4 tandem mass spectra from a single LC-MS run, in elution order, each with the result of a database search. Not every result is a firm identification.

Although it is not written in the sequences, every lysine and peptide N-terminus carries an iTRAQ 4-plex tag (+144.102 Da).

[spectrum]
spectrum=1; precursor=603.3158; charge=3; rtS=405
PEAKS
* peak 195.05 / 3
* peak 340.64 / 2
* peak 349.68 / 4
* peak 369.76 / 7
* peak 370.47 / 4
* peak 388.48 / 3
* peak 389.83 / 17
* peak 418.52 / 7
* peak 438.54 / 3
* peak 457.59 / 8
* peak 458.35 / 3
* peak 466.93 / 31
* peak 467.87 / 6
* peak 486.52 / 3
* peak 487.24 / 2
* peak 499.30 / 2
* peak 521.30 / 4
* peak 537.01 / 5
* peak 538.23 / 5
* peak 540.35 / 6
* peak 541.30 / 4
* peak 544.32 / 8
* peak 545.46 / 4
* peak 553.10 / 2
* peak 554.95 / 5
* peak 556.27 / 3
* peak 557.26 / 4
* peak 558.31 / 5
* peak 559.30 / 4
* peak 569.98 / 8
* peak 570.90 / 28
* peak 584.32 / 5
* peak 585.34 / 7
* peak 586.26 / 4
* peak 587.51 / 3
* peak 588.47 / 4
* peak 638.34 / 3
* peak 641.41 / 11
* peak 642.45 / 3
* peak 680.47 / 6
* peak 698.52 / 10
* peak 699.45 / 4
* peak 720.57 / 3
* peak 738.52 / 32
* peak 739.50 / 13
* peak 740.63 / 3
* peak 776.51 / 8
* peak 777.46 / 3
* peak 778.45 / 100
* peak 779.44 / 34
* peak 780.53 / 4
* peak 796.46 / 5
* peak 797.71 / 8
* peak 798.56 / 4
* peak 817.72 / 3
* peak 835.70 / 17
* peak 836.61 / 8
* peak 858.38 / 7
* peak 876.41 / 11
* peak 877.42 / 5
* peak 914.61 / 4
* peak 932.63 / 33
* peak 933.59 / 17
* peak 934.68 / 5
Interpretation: unassigned

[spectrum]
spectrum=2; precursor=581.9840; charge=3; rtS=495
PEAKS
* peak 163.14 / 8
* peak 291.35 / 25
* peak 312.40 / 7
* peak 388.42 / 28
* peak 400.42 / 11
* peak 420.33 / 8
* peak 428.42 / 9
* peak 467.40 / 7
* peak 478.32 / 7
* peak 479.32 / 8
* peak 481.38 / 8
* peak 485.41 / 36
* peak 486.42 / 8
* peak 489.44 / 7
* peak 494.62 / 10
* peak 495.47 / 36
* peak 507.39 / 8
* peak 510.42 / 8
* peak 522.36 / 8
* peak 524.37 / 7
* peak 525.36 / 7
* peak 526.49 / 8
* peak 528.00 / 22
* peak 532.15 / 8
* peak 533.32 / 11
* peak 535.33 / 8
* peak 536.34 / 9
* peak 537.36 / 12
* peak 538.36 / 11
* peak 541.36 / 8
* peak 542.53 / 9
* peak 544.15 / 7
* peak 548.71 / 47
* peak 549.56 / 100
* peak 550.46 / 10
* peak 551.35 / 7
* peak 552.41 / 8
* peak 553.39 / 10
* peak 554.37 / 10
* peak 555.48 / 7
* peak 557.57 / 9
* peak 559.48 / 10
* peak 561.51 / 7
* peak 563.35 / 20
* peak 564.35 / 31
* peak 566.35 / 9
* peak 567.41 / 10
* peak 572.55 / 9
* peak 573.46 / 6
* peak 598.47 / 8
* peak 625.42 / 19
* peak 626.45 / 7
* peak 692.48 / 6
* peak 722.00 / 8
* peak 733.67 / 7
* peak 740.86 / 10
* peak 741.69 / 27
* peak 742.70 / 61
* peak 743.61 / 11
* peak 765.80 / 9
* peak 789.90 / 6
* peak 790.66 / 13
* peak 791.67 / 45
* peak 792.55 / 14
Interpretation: no confident match

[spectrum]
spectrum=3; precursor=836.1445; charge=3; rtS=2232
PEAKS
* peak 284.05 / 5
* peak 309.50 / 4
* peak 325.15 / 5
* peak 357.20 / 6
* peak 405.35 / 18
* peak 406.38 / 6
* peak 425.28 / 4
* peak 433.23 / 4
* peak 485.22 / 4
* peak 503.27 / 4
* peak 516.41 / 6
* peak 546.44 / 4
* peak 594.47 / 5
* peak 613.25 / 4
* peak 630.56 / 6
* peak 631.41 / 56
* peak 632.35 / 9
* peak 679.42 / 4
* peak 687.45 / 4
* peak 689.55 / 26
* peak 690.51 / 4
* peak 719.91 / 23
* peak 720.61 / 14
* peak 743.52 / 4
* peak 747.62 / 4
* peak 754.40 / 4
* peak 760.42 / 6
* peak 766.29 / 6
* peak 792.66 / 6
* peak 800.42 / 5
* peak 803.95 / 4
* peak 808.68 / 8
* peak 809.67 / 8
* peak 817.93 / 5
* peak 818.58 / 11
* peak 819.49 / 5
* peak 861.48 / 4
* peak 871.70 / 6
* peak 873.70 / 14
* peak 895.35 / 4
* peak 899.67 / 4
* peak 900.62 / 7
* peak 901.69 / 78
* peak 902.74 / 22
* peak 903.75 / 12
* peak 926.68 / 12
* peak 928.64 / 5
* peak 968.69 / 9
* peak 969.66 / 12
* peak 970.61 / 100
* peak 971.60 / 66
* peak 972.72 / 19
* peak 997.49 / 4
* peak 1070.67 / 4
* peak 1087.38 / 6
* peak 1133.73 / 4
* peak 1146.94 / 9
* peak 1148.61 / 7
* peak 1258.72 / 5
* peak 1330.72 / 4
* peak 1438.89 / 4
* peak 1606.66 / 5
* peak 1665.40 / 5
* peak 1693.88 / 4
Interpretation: KKPDS[Phospho]PPKVLEPENK
Chance of being right: 0.85
Could also be: none of these, probability 0.15
Chemical formula: C96[13C]15H189N25[15N]5O32P
From protein: Remodeling and spacing factor 1 (RSF1, Q96T23)
Stretches of unproven order: K1-K2, P3-D4, P6-L10, P12-E13, N14-K15
Assignments: 405.35 y2; 406.38 y2 isotope; 516.41 y3-H2O; 631.41 y4; 632.35 y4 isotope; 689.55 b2; 690.51 b2 isotope; 719.91 y10++; 743.52 y5-NH3; 760.42 y5; 808.68 b9-H2O++; 873.70 y6 or a4; 900.62 y13-H2O++; 901.69 b4; 902.74 b4 isotope; 970.61 b5-H3PO4; 971.60 b5-H3PO4 isotope; 1148.61 b6-NH3; 1438.89 y10

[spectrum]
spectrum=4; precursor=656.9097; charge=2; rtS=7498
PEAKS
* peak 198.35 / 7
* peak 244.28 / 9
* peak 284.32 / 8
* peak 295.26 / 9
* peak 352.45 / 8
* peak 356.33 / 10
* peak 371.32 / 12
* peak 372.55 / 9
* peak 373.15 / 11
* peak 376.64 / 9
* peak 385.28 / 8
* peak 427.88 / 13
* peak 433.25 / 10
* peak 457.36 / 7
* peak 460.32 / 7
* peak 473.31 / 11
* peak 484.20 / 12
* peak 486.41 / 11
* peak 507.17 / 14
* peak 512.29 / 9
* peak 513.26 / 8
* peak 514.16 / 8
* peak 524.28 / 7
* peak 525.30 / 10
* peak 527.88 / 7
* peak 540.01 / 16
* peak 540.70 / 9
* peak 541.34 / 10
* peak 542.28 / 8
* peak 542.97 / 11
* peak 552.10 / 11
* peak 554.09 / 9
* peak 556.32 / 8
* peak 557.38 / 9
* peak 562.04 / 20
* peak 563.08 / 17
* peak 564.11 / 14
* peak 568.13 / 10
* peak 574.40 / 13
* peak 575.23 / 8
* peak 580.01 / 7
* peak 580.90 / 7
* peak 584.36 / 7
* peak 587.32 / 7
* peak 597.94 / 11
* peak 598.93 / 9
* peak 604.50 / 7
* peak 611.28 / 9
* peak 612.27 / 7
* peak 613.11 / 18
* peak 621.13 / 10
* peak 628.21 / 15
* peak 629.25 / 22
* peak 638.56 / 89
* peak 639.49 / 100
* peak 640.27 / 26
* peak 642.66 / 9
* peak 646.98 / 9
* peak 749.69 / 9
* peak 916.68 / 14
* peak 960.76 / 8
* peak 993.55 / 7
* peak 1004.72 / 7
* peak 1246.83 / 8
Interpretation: unassigned

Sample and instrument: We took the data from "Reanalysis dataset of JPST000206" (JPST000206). Sampled organism(s): Homo sapiens. Quantitative phosphoproteomics comparing a metastatic clone of the colorectal cancer cell line HCT116 with its non-metastatic parent clone. Sample conditions: strain: HCT116; material: cells; extract: IMAC phosphopeptide enrichment; itraq mix: metastatic clone (116, 117) and non-metastatic parent clone (114, 115). The proteins had been digested by trypsin. Source instrument: LTQ Orbitrap Velos. Fragments were measured at unit resolution, so match them within 0.5 m/z.